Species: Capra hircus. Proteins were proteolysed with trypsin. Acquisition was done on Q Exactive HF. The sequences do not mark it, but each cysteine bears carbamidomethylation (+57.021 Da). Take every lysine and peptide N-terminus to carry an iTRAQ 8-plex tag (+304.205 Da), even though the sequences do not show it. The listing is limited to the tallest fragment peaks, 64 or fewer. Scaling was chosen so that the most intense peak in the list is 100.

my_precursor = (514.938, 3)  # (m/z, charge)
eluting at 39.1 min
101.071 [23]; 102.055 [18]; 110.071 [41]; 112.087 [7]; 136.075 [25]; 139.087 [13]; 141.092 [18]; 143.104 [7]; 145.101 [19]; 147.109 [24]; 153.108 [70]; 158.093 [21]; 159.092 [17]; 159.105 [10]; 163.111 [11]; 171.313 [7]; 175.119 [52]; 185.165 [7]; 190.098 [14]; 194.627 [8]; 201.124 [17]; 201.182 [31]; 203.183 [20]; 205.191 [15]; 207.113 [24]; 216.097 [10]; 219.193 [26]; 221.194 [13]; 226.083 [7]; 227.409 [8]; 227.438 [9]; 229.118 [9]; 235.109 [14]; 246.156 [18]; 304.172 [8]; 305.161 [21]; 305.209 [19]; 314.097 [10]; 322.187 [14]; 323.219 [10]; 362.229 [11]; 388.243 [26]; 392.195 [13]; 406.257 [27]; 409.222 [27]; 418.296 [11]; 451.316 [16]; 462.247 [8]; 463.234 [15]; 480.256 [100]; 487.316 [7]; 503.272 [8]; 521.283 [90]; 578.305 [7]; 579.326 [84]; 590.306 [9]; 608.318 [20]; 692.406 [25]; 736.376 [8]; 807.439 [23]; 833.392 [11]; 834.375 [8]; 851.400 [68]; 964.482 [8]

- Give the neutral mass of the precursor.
  From (m/z − 1.00728) × 3 we get 1541.792 Da.

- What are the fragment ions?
  y1 = 175.119 | y2 = 322.187 | y3 = 409.222 | y4 = 480.256 | y5 = 579.326 | y6 = 692.406 | y7 = 807.439 | b1 = 406.257 | b2 = 521.283 | b3 = 608.318 | b4 = 736.376 | b5 = 851.400 | b6 = 964.482 | y1-NH3 = 158.093 | y2-NH3 = 305.161 | y3-NH3 = 392.195 | y4-H2O = 462.247 | y4-NH3 = 463.234 | b2-H2O = 503.272 | b3-H2O = 590.306 | b5-H2O = 833.392 | b5-NH3 = 834.375 | internal-DL-CO = 201.124 | internal-SF-CO = 207.113 | internal-SQ = 216.097 | internal-DL = 229.118 | internal-SF = 235.109 | immonium Q = 101.071 | immonium R-NH3 = 112.087

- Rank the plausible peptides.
  TDSQDLVASFR [near certain, 99%]

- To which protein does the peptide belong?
  Retinoblastoma-binding protein 5 (A0A8C2RLK7), residues 206 to 216 (other genes whose proteins hold it: 3).

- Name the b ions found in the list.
  b1, b2, b3, b4, b5 and b6.

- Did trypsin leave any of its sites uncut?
  Count: 0.

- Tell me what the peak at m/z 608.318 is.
  The ion at m/z 608.318 is b3, corresponding to the first 3 residues (TDS), charge 1+.